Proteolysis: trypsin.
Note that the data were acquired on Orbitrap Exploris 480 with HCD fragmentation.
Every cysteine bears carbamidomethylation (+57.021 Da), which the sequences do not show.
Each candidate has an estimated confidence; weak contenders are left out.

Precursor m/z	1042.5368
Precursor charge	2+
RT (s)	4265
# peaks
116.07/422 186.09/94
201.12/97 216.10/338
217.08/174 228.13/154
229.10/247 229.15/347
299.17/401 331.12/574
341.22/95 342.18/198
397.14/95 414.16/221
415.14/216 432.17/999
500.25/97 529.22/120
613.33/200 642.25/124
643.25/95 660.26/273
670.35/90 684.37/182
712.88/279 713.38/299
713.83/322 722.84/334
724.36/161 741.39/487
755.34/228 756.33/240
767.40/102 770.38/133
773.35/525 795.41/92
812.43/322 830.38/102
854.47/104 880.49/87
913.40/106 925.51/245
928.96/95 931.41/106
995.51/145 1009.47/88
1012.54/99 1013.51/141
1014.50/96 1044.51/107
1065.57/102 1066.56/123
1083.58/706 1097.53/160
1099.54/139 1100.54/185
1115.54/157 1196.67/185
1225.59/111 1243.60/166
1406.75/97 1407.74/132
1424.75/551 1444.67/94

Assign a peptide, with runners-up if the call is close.
TNDTPMIGTLAGANSLLNALP (very strong)

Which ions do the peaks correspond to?
116.07 y1
229.15 y2
216.10 b2
331.12 b3
432.17 b4
529.22 b5
660.26 b6
773.35 b7
830.38 b8
931.41 b9
1044.51 b10
1115.54 b11
1243.60 b13
1444.67 b15
414.16 b4-H2O
415.14 b4-NH3
642.25 b6-H2O
755.34 b7-H2O
756.33 b7-NH3
913.40 b9-H2O
1097.53 b11-H2O
1225.59 b13-H2O
186.09 internal AN
201.12 internal SL
217.08 internal DT
228.13 internal LN
229.10 internal PM
299.17 internal LNA
341.22 internal LLN
342.18 internal PMI
613.33 internal PMIGTL